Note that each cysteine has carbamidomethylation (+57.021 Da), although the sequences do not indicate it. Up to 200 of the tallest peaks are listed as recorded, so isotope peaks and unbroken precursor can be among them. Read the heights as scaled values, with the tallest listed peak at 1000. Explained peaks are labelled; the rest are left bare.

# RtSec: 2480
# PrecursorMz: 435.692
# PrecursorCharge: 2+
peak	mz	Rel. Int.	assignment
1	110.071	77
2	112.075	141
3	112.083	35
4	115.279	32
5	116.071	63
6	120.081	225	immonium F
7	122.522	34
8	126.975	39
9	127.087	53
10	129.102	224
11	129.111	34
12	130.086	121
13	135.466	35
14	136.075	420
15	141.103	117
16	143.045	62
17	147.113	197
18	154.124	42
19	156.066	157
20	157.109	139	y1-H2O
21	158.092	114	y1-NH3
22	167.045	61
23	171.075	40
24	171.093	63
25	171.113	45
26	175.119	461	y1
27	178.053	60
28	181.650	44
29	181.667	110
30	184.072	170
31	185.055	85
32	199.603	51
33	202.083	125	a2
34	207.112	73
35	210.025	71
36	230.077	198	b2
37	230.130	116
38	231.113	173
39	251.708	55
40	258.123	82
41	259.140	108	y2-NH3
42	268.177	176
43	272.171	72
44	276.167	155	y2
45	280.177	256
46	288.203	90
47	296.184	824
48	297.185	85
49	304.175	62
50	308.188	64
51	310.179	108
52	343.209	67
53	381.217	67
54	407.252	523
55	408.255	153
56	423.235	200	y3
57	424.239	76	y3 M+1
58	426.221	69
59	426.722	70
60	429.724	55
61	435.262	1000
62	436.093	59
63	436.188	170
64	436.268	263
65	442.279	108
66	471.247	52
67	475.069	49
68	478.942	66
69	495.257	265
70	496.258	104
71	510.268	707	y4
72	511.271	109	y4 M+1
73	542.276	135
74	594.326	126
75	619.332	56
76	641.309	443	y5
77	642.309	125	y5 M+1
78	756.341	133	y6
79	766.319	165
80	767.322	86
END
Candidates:
1. NDMSFTR (prob. 99%)
Modifications: none | Theoretical neutral mass: 869.3702 Da | Bond coverage: 6 of 6 | Protein: UvrABC system protein B (uvrB, P9WFC7) | Organism: Mycobacterium tuberculosis | Observed mass: 869.369 Da | Order not shown by the fragments: none

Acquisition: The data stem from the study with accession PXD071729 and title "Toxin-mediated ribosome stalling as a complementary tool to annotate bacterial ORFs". Species of origin: Mycobacterium tuberculosis H37Rv. The proteins were cleaved with trypsin. Spectrometer: Orbitrap Eclipse.